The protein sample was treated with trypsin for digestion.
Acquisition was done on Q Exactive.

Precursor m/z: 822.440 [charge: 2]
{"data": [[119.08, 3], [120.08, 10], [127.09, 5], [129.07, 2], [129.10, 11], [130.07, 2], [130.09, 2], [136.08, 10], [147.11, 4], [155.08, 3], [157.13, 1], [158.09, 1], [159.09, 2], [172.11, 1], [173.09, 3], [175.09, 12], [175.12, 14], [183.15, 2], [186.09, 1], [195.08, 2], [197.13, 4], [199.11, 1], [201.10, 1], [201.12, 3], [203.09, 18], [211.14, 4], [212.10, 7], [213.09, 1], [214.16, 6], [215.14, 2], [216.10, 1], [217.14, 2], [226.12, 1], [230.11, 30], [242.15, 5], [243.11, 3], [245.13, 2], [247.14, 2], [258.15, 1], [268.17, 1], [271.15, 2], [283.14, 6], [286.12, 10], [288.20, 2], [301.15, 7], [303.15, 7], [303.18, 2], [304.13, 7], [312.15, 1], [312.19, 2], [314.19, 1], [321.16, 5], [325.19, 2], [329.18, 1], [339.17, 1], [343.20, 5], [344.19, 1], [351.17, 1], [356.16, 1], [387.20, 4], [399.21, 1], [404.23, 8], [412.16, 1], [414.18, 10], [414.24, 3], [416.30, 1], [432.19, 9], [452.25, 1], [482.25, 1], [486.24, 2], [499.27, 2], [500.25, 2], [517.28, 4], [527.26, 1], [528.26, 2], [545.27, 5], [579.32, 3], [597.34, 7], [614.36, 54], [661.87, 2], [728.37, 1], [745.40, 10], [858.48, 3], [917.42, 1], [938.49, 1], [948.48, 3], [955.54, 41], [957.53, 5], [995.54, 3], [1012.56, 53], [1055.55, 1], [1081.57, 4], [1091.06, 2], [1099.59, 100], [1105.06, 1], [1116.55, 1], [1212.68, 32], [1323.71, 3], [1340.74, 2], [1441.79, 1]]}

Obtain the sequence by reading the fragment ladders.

The neutral mass of the precursor (m/z 822.440, 2+) is 1642.865 Da.

y ladder, read from the C-terminal end, beginning with water plus a proton (19.018):
y1 175.12: +156.10 = R
y2 303.18: +128.06 = Q
y3 404.23: +101.05 = T
y5 614.36: +210.13 = a gap that could be L/I + P
y6 745.40: +131.04 = M
y7 858.48: +113.08 = L/I
y8 955.54: +97.06 = P
y9 1012.56: +57.02 = G
y10 1099.59: +87.03 = S
y11 1212.68: +113.09 = L/I
y12 1340.74: +128.06 = Q
y13 1441.79: +101.05 = T
Delta mass, final y ion to intact peptide (MH+): 202.08 = a gap that could be A + M, or T + T

b series (read from the N-terminus; start 1.007, a proton):
b2 203.09: +202.08 = a gap that could be A + M, or T + T
b3 304.13: +101.04 = T
b4 432.19: +128.06 = Q
b5 545.27: +113.08 = L/I

The steps fix {202.08}TQLSGPLM{210.13}TQR, where a mass stands for residues that they leave open. L is written for L/I.

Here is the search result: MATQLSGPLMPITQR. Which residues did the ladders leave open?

Gap 202.08 -> MA (202.078)
Gap 210.13 -> PI (210.137)
The whole peptide comes to 1642.853 Da, against 1642.865 measured.

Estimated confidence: 0.90
Fragment assignments: 175.12 y1 | 303.18 y2 | 404.23 y3 | 614.36 y5 | 745.40 y6 | 858.48 y7 | 955.54 y8 | 1012.56 y9 | 1099.59 y10 | 1212.68 y11 | 1340.74 y12 | 1441.79 y13 | 203.09 b2 | 304.13 b3 | 432.19 b4 | 545.27 b5 | 158.09 y1-NH3 | 387.20 y3-NH3 | 597.34 y5-NH3 | 728.37 y6-NH3 | 995.54 y9-NH3 | 1323.71 y12-NH3 | 661.87 y12-H2O++ | 286.12 b3-H2O | 414.18 b4-H2O | 527.26 b5-H2O | 175.09 a2 | 127.09 int GP-CO | 155.08 int GP | 173.09 int AT | 183.15 int PL-CO | 197.13 int IT-H2O | 201.12 int LS | 211.14 int PL | 212.10 int TQ-H2O | 214.16 int QL-CO | 215.14 int IT | 217.14 int LM-CO | 230.11 int TQ | 242.15 int QL | 245.13 int LM | 258.15 int LSG | 268.17 int GPL | 283.14 int ATQ-H2O | 301.15 int ATQ | 312.19 int PIT | 325.19 int TQL-H2O | 329.18 int QLS | 343.20 int TQL | 399.21 int GPLM | 414.24 int ATQL